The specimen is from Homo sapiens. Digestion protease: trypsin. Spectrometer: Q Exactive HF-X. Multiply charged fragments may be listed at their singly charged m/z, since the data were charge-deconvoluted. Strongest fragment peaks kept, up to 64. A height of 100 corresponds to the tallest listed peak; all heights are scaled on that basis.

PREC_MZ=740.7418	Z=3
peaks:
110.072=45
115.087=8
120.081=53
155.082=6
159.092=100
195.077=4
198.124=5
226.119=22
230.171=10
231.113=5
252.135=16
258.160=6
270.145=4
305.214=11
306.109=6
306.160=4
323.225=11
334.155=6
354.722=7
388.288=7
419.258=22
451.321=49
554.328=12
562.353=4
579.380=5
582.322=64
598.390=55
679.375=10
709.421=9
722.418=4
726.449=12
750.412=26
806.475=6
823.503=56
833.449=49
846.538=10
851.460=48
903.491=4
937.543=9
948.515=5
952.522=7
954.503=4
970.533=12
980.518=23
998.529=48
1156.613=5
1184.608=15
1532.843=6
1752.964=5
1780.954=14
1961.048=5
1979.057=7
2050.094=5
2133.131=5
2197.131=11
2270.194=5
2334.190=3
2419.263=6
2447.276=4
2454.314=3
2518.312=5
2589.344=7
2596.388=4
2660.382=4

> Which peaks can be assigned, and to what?
120.081 is F immonium | 159.092 is W immonium | 198.124 is int. PQ-CO | 226.119 is int. PQ | 252.135 is int. PAT-H2O | 270.145 is int. PAT | 305.214 is tag ion | 306.160 is int. FW-CO | 334.155 is int. FW | 419.258 is b1 | 451.321 is y1 | 554.328 is a2 | 582.322 is b2 | 598.390 is y2 | 679.375 is b3 | 709.421 is y3-NH3 | 722.418 is a4 | 726.449 is y3 | 750.412 is b4 | 806.475 is y4-NH3 | 823.503 is y4 | 833.449 is b5-H2O | 851.460 is b5 | 937.543 is y5 | 970.533 is a6 | 980.518 is b6-H2O | 998.529 is b6 | 1156.613 is a7 | 1184.608 is b7

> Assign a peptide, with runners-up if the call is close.
[TMTpro]-NYPATFWVNPQFK[TMTpro]
ID confidence: 99%

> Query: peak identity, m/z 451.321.
m/z 451.321, ion y1, the last residue (K), charge 1+.

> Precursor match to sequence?
Error in ppm: +0.5 (calculated m/z 740.7414).